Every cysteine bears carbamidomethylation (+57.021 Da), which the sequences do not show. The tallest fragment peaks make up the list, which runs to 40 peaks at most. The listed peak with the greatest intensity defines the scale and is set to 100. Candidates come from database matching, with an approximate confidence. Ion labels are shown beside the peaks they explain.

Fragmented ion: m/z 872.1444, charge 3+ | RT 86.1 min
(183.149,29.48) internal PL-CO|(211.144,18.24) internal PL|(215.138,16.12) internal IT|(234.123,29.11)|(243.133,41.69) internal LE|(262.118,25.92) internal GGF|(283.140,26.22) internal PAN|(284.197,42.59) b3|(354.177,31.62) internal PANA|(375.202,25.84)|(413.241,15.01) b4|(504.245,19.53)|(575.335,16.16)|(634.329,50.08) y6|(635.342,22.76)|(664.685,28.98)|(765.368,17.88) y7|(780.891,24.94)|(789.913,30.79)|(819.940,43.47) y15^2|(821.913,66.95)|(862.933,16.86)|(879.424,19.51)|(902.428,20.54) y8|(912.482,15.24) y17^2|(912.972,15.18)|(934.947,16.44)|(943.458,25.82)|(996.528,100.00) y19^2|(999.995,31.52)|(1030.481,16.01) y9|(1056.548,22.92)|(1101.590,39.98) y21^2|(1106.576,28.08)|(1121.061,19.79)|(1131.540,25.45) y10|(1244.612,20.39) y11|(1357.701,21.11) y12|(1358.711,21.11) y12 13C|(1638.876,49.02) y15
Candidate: AVLEPLPANAPAILITQHMPGGFTR
Reliability: 0.99
PTMs: none; Chemical formula: C119H192N32O32S; Precursor mass error: +0.5 ppm; Intensity explained: 60%; Cleavages seen: 12 of 24; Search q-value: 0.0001; Measured neutral mass: 2613.411 Da; Order not shown by the fragments: A1-L3, P5-L6, P7-A8, N9-A10, P11-I13, P20-R25

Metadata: Digestion enzyme: trypsin. Instrument and fragmentation method: Q Exactive HF-X, HCD.